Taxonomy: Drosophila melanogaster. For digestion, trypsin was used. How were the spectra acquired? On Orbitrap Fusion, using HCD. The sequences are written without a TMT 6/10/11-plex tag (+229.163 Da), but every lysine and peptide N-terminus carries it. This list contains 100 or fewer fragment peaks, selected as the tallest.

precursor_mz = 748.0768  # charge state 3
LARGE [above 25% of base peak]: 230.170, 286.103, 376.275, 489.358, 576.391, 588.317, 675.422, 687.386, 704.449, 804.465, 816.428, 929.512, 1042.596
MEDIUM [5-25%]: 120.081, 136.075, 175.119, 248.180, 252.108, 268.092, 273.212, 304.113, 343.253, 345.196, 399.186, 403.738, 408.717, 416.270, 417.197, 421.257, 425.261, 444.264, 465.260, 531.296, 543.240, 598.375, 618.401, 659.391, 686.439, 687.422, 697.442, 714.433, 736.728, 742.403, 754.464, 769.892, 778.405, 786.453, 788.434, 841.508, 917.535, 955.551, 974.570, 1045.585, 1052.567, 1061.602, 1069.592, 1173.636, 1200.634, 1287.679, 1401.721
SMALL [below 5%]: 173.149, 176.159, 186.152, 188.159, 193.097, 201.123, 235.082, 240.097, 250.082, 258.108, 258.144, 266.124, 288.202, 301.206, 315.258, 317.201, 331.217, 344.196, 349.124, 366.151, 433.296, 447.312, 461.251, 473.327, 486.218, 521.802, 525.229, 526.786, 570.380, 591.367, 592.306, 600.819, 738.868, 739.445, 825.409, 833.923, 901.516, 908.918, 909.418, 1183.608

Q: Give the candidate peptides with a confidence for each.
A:
- DVSGVELLMNNHQSLK, probability 99%

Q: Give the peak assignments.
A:
* 201.123 = int SL
* 230.170 = cleaved tag
* 252.108 = int NH
* 266.124 = int HQ
* 317.201 = a1
* 345.196 = b1
* 366.151 = int NNH
* 376.275 = y1
* 416.270 = a2
* 421.257 = y5++
* 444.264 = b2
* 489.358 = y2
* 526.786 = y7-NH3++
* 531.296 = b3
* 576.391 = y3
* 588.317 = b4
* 592.306 = y8-NH3++
* 600.819 = y8++
* 659.391 = a5
* 686.439 = y4-H2O
* 687.386 = b5
* 687.422 = y4-NH3
* 704.449 = y4
* 742.403 = prec-NH3+++
* 769.892 = b12++
* 788.434 = a6
* 816.428 = b6
* 825.409 = b13-NH3++
* 833.923 = b13++
* 841.508 = y5
* 901.516 = a7
* 929.512 = b7
* 955.551 = y6
* 1042.596 = b8
* 1052.567 = y7-NH3
* 1069.592 = y7
* 1173.636 = b9
* 1183.608 = y8-NH3
* 1200.634 = y8
* 1287.679 = b10
* 1401.721 = b11

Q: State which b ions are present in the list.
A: b1, b2, b3, b4, b5, b6, b7, b8, b9, b10, b11, b12 and b13.

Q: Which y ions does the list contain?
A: y1, y2, y3, y4, y5, y6, y7 and y8.

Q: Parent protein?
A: Spectrin beta chain (beta-Spec, Q00963), residues 1943 to 1958; number of other genes with the same peptide: 1.

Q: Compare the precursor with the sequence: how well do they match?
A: m/z (calc) = 748.0804; error = -4.8 ppm.